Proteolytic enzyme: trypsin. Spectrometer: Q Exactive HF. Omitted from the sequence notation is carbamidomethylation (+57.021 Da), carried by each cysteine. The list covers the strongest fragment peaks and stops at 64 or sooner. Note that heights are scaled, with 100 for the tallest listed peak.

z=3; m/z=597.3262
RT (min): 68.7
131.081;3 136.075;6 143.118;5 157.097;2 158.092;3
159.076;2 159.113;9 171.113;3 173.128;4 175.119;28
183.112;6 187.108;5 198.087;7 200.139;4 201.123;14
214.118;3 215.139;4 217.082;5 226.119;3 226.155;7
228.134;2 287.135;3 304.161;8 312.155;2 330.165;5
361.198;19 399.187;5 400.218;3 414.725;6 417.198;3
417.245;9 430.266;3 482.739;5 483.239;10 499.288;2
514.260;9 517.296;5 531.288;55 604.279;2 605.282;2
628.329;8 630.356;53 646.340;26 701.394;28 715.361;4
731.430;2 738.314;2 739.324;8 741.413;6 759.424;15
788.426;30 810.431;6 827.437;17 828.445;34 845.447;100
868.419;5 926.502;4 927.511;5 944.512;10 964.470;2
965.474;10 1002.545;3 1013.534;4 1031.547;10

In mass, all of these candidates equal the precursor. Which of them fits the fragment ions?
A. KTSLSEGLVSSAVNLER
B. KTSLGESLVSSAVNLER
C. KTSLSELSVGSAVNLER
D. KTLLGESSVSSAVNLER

C, namely KTSLSELSVGSAVNLER. Matching the b and y ions to the spectrum gives 11 for A, 9 for B, 15 for C and 8 for D.

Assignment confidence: confident, 99%
Assigned peaks: 131.081 is internal SA-CO, 143.118 is internal AV-CO, 157.097 is internal VG, 158.092 is y1-NH3, 159.076 is internal SA, 159.113 is internal SV-CO, 171.113 is internal AV, 173.128 is internal SL-CO, 175.119 is y1, 183.112 is internal SL-H2O, 187.108 is internal SV, 200.139 is internal NL-CO, 201.123 is internal SL, 214.118 is internal VN, 217.082 is internal SE, 228.134 is internal NL, 287.135 is y2-NH3, 304.161 is y2, 312.155 is internal LSE-H2O, 330.165 is internal LSE, 400.218 is y3-NH3, 414.725 is b8-H2O++, 417.198 is internal SLSE, 417.245 is y3, 430.266 is b4, 499.288 is b5-H2O, 514.260 is y4-NH3, 517.296 is b5, 531.288 is y4, 628.329 is b6-H2O, 630.356 is y5, 646.340 is b6, 701.394 is y6, 731.430 is a7, 741.413 is b7-H2O, 759.424 is b7, 788.426 is y7, 827.437 is y8-H2O, 828.445 is b8-H2O, 845.447 is y8, 926.502 is y9-H2O, 927.511 is b9-H2O, 944.512 is y9, 1002.545 is b10, 1013.534 is y10-H2O, 1031.547 is y10